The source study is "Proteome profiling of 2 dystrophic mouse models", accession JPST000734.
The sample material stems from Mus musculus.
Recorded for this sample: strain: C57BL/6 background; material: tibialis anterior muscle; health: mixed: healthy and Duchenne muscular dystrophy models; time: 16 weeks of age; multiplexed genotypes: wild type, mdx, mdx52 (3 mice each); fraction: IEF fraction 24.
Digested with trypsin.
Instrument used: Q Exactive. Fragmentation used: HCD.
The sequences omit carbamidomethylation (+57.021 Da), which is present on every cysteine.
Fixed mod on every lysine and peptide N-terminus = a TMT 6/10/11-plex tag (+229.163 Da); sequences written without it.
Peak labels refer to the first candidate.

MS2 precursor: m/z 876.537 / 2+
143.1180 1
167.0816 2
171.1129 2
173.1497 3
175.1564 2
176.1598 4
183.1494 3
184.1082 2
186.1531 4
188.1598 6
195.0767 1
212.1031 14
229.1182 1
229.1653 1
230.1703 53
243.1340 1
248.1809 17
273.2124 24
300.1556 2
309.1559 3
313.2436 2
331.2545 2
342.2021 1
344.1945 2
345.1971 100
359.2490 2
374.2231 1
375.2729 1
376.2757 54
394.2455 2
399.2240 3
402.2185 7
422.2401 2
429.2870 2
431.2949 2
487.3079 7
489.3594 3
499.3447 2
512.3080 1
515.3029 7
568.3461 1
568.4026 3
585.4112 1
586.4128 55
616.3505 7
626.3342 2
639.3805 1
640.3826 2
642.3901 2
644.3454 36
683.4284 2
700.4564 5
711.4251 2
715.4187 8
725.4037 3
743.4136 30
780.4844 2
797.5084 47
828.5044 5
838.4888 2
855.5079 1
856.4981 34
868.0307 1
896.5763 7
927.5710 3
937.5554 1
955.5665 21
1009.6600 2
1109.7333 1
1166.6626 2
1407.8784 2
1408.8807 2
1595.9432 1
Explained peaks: {"y1+": 376.2757, "y2+": 489.3594, "y3+": 586.4128, "y4+": 700.4564, "y5+": 797.5084, "y6+": 896.5763, "y7+": 1009.6600, "y11+": 1407.8784, "b1+": 345.1971, "b2+": 402.2185, "b3+": 515.3029, "b4+": 644.3454, "b5+": 743.4136, "b6+": 856.4981, "b7+": 955.5665, "b9+": 1166.6626, "y1-NH3+": 359.2490, "y3-H2O+": 568.4026, "y4-NH3+": 683.4284, "y5-NH3+": 780.4844, "b4-H2O+": 626.3342, "b5-H2O+": 725.4037, "b6-H2O+": 838.4888, "b7-H2O+": 937.5554, "a2+": 374.2231, "a3+": 487.3079, "a4+": 616.3505, "a5+": 715.4187, "a6+": 828.5044, "a7+": 927.5710, "parent-NH3++": 868.0307, "int. GL-CO": 143.1180, "int. GL": 171.1129, "int. PN-CO": 184.1082, "int. PN": 212.1031, "int. EV": 229.1182, "int. LE": 243.1340, "int. GLE": 300.1556, "int. PNP": 309.1559, "int. LEV": 342.2021, "int. GLEV": 399.2240, "int. PNPI": 422.2401, "intact tag": 230.1703, "y11+ M+1": 1408.8807}
Peptide call: DGLEVIVPNPIK
Match probability: 99%
Modifications: only the fixed ones | Bond coverage: 11 of 11 | Protein match: Titin (Ttn, A2ASS6) | Location: 15191-15202 | Taxon: Mus musculus | Order not fixed by the main ion series: none